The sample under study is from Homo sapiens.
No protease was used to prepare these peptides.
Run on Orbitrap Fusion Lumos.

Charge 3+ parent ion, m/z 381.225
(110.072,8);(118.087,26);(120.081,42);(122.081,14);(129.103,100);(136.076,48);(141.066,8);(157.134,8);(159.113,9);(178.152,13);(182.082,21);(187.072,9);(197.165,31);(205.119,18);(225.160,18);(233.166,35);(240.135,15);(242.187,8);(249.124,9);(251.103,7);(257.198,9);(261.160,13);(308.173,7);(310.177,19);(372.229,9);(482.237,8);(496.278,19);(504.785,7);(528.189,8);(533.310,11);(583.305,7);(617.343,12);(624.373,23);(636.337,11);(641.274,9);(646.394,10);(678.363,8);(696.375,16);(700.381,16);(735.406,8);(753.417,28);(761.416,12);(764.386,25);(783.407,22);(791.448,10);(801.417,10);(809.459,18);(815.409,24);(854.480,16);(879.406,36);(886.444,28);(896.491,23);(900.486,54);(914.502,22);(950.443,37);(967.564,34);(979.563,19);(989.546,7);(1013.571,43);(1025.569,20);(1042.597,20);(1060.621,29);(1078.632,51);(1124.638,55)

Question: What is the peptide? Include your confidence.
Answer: KLFEKKYSV (confident, 99%)

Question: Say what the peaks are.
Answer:
900.486: y7
136.076: imm. Y
1013.571: y8
120.081: imm. F
753.417: y6
118.087: y1
624.373: y5
496.278: y4
205.119: y2
225.160: b2-NH3
533.310: int. FEKK
646.394: b5
372.229: b3-NH3
735.406: y6-H2O
242.187: b2